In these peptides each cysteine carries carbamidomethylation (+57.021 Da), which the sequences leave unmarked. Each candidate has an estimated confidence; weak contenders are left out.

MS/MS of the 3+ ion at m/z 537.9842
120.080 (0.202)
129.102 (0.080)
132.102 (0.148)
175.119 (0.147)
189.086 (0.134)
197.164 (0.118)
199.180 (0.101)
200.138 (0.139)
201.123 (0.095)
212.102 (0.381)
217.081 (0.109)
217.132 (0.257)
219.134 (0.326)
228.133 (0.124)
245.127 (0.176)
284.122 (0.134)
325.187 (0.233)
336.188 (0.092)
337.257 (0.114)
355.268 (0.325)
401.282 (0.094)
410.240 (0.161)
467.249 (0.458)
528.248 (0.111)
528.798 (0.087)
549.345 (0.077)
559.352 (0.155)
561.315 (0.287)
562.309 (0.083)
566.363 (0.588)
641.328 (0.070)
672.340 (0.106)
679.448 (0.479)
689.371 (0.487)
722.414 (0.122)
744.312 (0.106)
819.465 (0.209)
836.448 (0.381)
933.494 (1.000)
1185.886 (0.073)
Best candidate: KLIPNIPFQCLLR [0.99]
Chemical formula: C75H126N20O17S
Calculated monoisotopic mass: 1610.9331 Da
Bond coverage: 8 of 12
From protein: Pyruvate carboxylase 1 (pyc-1, O17732)
Protein's organism: Caenorhabditis elegans
Order not fixed by the main ion series: K1-I3, P4-N5
Fragment ions:
- y1, 175.12
- y3, 401.28
- y4, 561.32
- y5, 689.37
- y6, 836.45
- y7, 933.49
- y7^2, 467.25
- b3, 355.27
- b5, 566.36
- b6, 679.45
- y5-17, 672.34
- b3-18, 337.26
- int(NI-28), 200.14
- int(PN), 212.10
- int(PF-28), 217.13
- int(NI), 228.13
- int(PF), 245.13
- int(IPN), 325.19
- Imm-F, 120.08

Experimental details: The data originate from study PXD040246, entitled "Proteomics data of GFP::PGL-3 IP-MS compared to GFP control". Biological source: Caenorhabditis elegans. Conditions of this sample: material: embryos; treatment: heat stress (26 °C); extract: GFP-Trap immunoprecipitation. enzyme=trypsin. Run on Orbitrap Exploris 480, fragmented with HCD.